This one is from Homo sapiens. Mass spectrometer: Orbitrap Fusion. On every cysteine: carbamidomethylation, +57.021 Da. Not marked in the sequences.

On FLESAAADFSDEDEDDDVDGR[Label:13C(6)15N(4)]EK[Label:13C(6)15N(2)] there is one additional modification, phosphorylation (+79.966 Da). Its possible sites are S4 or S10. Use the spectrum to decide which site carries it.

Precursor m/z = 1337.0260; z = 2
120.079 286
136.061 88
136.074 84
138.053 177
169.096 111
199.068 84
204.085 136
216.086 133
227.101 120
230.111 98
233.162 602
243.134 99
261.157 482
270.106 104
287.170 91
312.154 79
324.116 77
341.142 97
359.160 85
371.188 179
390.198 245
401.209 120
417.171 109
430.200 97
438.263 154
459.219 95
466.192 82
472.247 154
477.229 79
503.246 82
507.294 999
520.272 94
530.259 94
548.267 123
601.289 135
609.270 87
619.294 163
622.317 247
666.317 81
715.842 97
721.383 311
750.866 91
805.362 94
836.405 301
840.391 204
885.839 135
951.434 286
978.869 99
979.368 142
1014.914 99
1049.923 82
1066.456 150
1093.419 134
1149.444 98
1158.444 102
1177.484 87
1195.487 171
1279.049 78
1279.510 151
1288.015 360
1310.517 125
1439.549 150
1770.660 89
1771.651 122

Ion(s) b5 at 548.267, b6 at 619.294 and b8 at 805.362: match for S10, no match for S4. The location is S10: FLESAAADFS[Phospho]DEDEDDDVDGR[Label:13C(6)15N(4)]EK[Label:13C(6)15N(2)].

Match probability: 99%
Assignments: F immonium = 120.079, internal-SAA = 230.111, a2 = 233.162, internal-LE = 243.134, b2 = 261.157, b3 = 390.198, b4-H2O = 459.219, b4 = 477.229, y4 = 507.294, a5 = 520.272, b5-H2O = 530.259, b5 = 548.267, b6-H2O = 601.289, b6 = 619.294, y5 = 622.317, y6 = 721.383, b8 = 805.362, y7 = 836.405, y15-H3PO4^2 = 885.839, y8 = 951.434, y17-H3PO4^2 = 978.869, y17-H3PO4^2 isotope = 979.368, y19-H3PO4^2 = 1049.923, y9 = 1066.456, y20-H3PO4^2 = 1093.419, y10-H2O = 1177.484, y10 = 1195.487, precursor-H3PO4^2 = 1288.015, y11 = 1310.517, y12 = 1439.549, y15-H3PO4 = 1770.660, y15-H3PO4 isotope = 1771.651